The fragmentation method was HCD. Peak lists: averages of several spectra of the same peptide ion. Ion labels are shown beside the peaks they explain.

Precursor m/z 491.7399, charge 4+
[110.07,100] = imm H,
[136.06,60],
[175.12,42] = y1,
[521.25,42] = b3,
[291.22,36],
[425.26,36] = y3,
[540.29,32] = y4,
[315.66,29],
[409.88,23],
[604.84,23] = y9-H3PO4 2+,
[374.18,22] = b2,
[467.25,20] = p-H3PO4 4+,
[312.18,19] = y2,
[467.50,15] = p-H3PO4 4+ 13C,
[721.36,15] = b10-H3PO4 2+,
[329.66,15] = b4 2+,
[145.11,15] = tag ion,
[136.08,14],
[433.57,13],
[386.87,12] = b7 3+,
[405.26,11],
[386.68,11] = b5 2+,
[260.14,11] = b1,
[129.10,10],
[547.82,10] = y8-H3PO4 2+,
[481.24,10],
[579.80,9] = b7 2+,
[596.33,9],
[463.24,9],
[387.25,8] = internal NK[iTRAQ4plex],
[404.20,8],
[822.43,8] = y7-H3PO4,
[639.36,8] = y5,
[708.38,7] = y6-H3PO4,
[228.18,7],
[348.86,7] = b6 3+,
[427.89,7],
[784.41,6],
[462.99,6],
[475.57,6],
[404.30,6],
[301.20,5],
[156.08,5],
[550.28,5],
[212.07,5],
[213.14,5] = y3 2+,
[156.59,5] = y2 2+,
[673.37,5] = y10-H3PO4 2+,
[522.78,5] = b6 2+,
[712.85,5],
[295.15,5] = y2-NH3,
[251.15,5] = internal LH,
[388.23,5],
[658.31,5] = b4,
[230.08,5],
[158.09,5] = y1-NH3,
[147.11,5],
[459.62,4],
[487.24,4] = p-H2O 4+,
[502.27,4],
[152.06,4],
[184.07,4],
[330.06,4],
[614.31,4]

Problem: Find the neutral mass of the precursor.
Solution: By the relation M = (m/z − 1.00728) × 4, M is 1962.930 Da.

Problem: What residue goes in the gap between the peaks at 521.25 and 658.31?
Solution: With a residue mass of 137.06, histidine (H) matches the gap of 137.06.

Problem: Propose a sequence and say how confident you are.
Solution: [iTRAQ4plex]-DNFHNK[iTRAQ4plex]NS[Phospho]VDLHR, probability 99%

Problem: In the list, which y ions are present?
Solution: y1, y2, y3, y4 and y5.

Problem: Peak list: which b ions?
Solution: b1, b2, b3, b4, b5, b6 and b7.